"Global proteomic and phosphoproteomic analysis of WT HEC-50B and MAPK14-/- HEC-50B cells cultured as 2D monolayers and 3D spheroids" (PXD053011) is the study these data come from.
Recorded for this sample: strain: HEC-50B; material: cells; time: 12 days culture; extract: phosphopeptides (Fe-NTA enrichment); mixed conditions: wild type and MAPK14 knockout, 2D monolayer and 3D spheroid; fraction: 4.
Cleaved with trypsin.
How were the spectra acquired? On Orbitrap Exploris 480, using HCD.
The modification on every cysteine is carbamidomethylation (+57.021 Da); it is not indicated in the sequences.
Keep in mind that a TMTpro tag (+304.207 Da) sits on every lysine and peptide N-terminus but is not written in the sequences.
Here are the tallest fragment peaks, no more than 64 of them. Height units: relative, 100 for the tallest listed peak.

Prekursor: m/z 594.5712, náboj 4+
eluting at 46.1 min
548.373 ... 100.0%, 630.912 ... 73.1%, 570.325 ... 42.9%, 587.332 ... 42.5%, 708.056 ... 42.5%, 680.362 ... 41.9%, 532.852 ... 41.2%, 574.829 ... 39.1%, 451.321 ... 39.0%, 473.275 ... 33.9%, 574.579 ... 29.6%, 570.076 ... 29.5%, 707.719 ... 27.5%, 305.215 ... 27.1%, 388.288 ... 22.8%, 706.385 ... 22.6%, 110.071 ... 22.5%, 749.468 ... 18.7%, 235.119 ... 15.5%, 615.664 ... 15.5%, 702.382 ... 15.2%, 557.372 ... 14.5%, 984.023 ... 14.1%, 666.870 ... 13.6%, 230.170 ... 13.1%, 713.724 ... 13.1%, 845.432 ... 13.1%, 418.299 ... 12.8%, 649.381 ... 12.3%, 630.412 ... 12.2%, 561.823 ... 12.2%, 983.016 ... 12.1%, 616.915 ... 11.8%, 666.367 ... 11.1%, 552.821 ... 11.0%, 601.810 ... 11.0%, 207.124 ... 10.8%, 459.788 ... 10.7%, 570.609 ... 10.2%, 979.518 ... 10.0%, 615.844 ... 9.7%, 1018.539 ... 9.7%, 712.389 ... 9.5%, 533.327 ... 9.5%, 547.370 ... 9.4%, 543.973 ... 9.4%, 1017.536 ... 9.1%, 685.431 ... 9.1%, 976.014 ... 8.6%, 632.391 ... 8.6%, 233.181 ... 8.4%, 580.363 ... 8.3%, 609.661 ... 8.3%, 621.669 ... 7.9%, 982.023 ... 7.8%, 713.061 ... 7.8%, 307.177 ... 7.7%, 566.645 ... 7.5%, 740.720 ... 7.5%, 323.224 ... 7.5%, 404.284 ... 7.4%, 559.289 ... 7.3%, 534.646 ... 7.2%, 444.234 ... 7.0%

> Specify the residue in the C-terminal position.
Lysine, symbol K.

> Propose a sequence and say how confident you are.
LRQQDLDGELRS(ph)EK, 0.99

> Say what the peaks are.
570.325 [prec-H3PO4^4+ iso1], 587.332 [b_7^2+], 680.362 [b_9^2+], 451.321 [y_1], 473.275 [b_5^2+], 570.076 [prec-H3PO4^4+], 305.215 [tag ion], 557.372 [b_2-NH3], 666.870 [y_9-H3PO4^2+], 418.299 [b_1], 649.381 [y_3-H3PO4], 552.821 [y_7-H3PO4^2+], 601.810 [y_7^2+], 459.788 [y_5-H3PO4^2+], 615.844 [b_8^2+], 685.431 [b_3-NH3], 580.363 [y_2]

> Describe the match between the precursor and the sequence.
Compared with the calculated m/z (594.5698), the error amounts to +2.3 ppm.

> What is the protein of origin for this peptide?
Cell division cycle 5-like protein (CDC5L, Q99459), residues 242 to 255.

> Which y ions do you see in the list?
y1, y2 and y7.

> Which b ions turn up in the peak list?
b1, b5, b7, b8 and b9.